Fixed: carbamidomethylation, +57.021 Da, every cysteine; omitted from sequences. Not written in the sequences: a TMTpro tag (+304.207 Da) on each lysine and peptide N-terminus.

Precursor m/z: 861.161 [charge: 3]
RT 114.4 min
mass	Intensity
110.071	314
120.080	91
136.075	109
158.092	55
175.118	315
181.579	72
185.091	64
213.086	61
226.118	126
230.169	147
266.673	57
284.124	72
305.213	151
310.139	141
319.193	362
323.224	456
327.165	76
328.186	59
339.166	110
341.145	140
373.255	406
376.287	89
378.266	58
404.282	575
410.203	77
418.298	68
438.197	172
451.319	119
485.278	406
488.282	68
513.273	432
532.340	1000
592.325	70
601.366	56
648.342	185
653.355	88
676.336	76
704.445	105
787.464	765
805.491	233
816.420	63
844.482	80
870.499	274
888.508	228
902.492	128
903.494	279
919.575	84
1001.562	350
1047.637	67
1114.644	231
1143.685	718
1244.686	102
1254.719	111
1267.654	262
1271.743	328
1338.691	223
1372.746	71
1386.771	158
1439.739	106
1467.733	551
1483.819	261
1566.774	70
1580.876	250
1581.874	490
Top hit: VQPSATLPPDQPQITGLVLFR
Estimated confidence: 99%
Close rivals: nothing close
Explained intensity: 47% | Bonds covered: 12 of 20 | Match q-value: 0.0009 | Measured neutral mass: 2580.461 Da
What each peak is: 120.080 = Imm-F, 158.092 = y1-NH3, 175.118 = y1, 185.091 = internal PS, 213.086 = internal PD, 226.118 = internal QP, 305.213 = tag ion, 310.139 = internal PPD, 341.145 = internal PDQ, 376.287 = a1, 404.282 = b1, 438.197 = internal PPDQ, 532.340 = b2, 704.445 = y6, 787.464 = b5, 805.491 = y7, 870.499 = b6-H2O, 888.508 = b6, 1143.685 = y10, 1254.719 = y11-NH3, 1271.743 = y11, 1386.771 = y12, 1483.819 = y13, 1580.876 = y14

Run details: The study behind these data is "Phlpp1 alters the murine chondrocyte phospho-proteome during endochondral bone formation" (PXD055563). The sample is from Mus musculus. Experimental condition: material: chondrocytes; extract: total protein (unenriched); fraction: 12. enzyme=trypsin. MS used: Orbitrap Fusion Lumos.